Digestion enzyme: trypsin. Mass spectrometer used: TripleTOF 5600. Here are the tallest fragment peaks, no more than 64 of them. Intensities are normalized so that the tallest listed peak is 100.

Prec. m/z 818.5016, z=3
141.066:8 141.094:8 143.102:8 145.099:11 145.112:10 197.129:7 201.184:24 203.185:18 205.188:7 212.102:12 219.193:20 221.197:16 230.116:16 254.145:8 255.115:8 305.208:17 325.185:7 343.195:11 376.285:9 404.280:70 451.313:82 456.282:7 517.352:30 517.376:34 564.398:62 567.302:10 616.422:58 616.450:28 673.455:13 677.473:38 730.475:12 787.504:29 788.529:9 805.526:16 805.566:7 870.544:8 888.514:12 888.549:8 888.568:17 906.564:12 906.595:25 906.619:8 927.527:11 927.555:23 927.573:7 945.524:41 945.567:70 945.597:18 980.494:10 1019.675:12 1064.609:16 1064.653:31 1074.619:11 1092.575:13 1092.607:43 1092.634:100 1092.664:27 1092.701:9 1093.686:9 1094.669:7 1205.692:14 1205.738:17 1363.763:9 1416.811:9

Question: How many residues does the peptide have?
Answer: 19 residues.

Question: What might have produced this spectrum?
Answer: [iTRAQ8plex]-VLVGGGTGFIGTALTQLLK[iTRAQ8plex]
Posterior probability: 99%
Other candidates: none found

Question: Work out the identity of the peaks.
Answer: 451.313 y1 | 564.398 y2 | 677.473 y3 | 906.595 y5 | 1019.675 y6 | 404.280 b1 | 616.422 b3 | 673.455 b4 | 730.475 b5 | 787.504 b6 | 888.549 b7 | 945.567 b8 | 1092.634 b9 | 1205.738 b10 | 1363.763 b12 | 788.529 y4-NH3 | 888.568 y5-H2O | 870.544 b7-H2O | 927.555 b8-H2O | 1074.619 b9-H2O | 1416.811 b13-H2O | 376.285 a1 | 325.185 internal LTQ-H2O | 343.195 internal LTQ | 456.282 internal LTQL

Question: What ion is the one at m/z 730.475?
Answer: The signal at m/z 730.475 is annotated b5: the first 5 residues (VLVGG), charge 1+.

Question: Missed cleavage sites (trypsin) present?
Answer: Zero missed sites.

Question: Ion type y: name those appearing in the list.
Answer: y1, y2, y3, y5 and y6.